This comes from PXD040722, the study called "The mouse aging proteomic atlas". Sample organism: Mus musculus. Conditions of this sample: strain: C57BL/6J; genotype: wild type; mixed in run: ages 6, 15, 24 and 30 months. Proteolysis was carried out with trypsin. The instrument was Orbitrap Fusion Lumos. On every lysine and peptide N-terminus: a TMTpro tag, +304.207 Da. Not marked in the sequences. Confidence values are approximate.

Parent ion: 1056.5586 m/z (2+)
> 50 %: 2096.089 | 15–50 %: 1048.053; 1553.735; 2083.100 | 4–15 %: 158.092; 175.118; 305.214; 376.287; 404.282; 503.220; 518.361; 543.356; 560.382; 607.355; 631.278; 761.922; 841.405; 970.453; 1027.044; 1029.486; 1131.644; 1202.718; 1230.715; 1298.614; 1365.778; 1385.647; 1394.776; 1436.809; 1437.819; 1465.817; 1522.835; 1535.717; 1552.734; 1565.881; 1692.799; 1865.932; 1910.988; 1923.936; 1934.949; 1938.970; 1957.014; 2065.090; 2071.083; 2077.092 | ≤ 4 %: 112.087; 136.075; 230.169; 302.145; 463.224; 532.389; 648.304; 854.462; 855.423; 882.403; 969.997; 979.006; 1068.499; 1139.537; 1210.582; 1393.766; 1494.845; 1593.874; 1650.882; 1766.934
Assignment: VRPASSAASVYAGAGGSGSR
Probability: 99%
Molecular formula: C82[13C]7H147N27[15N]2O30
Monoisotopic mass: 2111.1044 Da
Error: -0.8 ppm
Backbone bonds with an ion: 11 of 19
From protein: Keratin, type I cytoskeletal 18 (Krt18, P05784)
Position in protein: 27-46
Neutral mass: 2111.103 Da
Order not fixed by the main ion series: P3-S6, G13-G15, G16-S19
Assigned peaks:
112.087,immonium R-NH3
136.075,immonium Y
158.092,y1-NH3
175.118,y1
302.145,y3-NH3
305.214,tag ion
376.287,a1
404.282,b1
463.224,y5
503.220,y6-NH3
532.389,a2
543.356,b2-NH3
560.382,b2
607.355,b10-NH3++
631.278,y8-NH3
648.304,y8
882.403,y10
1048.053,precursor-NH3++
1068.499,y12
1131.644,b9
1139.537,y13
1202.718,a10
1210.582,y14
1230.715,b10
1365.778,a11
1393.766,b11
1535.717,y18-NH3
1552.734,y18